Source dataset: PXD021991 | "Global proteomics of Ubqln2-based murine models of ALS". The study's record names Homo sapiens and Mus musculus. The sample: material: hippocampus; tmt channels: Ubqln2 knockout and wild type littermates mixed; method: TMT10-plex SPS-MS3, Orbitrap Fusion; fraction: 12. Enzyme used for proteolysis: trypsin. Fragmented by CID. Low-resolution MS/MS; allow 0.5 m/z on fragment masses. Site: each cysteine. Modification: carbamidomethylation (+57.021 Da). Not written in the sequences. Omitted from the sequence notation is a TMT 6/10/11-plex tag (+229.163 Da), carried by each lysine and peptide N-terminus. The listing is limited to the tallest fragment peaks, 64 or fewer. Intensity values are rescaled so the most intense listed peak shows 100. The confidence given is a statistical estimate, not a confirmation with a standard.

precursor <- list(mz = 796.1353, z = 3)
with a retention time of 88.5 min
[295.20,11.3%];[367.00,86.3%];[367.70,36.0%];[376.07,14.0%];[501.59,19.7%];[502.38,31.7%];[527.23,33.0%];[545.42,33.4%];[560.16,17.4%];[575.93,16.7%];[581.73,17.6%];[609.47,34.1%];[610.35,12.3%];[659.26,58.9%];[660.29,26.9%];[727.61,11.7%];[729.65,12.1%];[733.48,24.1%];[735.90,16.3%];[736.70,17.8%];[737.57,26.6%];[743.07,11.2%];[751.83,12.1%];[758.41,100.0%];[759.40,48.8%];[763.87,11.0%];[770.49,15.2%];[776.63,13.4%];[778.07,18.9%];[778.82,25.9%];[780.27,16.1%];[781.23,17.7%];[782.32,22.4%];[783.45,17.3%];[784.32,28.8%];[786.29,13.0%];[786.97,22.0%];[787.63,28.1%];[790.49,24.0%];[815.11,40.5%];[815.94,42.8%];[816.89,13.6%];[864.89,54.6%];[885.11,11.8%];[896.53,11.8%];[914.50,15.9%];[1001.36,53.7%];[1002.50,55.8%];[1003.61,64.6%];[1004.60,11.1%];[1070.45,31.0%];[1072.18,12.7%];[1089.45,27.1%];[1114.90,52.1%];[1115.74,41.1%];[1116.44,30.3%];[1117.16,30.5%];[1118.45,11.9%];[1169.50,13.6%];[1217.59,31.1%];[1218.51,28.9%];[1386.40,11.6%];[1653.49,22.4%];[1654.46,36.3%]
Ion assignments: 376.07 -> y1 +K; 733.48 -> y2 +K; 1002.50 -> y5 +PGD; 1089.45 -> y6 +S; 545.42 -> y6++; 1217.59 -> y8 +GA; 786.29 -> y12++; 815.11 -> y13++ +G; 864.89 -> y14++ +V; 914.50 -> y15++ +V; 1001.36 -> y17++ +SS; 560.16 -> b4; 659.26 -> b5 +V; 758.41 -> b6 +V; 1070.45 -> b10; 1169.50 -> b11 +V; 660.29 -> b5 iso1; 759.40 -> b6 iso1; 1218.51 -> y8 iso1
Peptide candidates:
#1 GVSSVVGPSAVGASPGDKK (prob. 99%)
Mods: only the fixed ones
Formula: C96[13C]12H183N24[15N]3O32
Monoisotopic mass: 2385.3836 Da
Precursor error: +0.2 ppm
Explained intensity: 39%
Backbone bonds with an ion: 11 of 18
Order taken from the database: G1-V2, P8-A10, G12-A13, P15-D17